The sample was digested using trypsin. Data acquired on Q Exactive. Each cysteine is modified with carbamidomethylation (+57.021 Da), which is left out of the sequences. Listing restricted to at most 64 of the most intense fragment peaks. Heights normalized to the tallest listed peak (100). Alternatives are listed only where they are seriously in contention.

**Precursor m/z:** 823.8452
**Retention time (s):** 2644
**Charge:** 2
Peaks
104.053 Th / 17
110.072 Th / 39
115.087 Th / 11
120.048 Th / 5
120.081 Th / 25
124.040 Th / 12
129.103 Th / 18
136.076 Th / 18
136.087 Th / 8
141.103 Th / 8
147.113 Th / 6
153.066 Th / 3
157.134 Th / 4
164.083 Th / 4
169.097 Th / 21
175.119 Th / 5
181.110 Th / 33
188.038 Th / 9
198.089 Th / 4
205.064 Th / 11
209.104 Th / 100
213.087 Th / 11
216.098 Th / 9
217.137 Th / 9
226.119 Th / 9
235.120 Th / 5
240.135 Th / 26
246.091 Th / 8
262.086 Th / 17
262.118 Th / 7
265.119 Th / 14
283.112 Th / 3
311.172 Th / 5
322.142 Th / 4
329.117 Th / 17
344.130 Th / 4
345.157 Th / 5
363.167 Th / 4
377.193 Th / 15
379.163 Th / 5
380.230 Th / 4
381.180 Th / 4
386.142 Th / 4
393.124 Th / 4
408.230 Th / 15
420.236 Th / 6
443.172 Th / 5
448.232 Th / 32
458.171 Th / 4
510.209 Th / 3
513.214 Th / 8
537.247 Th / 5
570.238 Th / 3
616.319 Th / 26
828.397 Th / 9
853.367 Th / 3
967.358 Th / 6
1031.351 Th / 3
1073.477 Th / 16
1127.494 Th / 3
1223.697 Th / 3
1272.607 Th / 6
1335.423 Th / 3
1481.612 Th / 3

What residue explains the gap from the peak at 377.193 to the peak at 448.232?
The residue matching the gap of 71.039 is alanine (A), residue mass 71.037.

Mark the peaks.
329.117 -> y2 +M[+15.9949]Y; 386.142 -> y3 +G; 1031.351 -> y10; 209.104 -> b2 +HA; 377.193 -> b4 +PA; 448.232 -> b5 +A; 616.319 -> b7 +PA; 828.397 -> b9 +PD; 1073.477 -> b12 +MGG; 537.247 -> b12(2+); 265.119 -> y2-CH4SO; 322.142 -> y3-CH4SO; 379.163 -> y4-CH4SO; 181.110 -> a2; 420.236 -> a5; 141.103 -> internal AP-CO; 169.097 -> internal AP; 205.064 -> internal GM[+15.9949]; 213.087 -> internal PD; 240.135 -> internal APA; 246.091 -> internal MGG; 262.086 -> internal GGM[+15.9949]; 311.172 -> internal APAA; 344.130 -> internal PDM; 381.180 -> internal PAPD; 393.124 -> internal MGGM[+15.9949]; 458.171 -> internal PDMGG; 104.053 -> imm. M; 110.072 -> imm. H; 136.076 -> imm. Y

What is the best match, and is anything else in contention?
HAPAAPAPDMGGMGGM[+15.9949]Y (very likely, 95%)

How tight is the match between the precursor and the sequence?
The error is +4.3 ppm, given a calculated m/z of 823.8416.

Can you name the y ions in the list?
y2, y3 and y10.

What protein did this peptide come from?
Chaperonin GroEL (groEL, A0AA87TFM2, Treponema medium), residues 528 to 544.

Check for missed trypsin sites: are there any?
None.